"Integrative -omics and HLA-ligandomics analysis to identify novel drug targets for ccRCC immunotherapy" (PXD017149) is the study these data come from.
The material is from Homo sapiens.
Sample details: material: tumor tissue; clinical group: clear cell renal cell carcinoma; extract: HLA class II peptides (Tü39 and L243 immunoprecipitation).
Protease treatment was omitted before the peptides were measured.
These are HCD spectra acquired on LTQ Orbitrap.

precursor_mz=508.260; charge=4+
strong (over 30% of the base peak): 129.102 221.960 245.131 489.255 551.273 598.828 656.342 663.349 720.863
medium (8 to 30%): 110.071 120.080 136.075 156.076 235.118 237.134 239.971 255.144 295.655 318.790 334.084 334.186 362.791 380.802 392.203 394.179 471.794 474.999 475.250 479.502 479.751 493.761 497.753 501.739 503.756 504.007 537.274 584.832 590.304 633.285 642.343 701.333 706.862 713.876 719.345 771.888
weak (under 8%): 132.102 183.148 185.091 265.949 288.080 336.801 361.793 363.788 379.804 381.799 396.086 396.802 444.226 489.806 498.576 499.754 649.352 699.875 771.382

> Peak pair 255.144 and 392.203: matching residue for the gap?
Spacing 137.059 -> histidine (H), residue mass 137.059.

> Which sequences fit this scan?
- DPANRRYEVPLETPHVH, confident

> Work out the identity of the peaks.
b9++ = 551.273; y4 = 489.255; b12++ = 720.863; b11++ = 656.342; y4++ = 245.131; b8++ = 501.739; int. PH = 235.118; y3 = 392.203; y2 = 255.144; y1 = 156.076; prec-NH3++++ = 504.007; prec-H2O++++ = 503.756; y5 = 590.304; Y immonium = 136.075; y2-H2O = 237.134; H immonium = 110.071; int. PHV = 334.186; y6 = 719.345; y6-H2O = 701.333; y16++++ = 479.502; b13++ isotope = 771.888; y5++ = 295.655; b13++ = 771.382; a2 = 185.091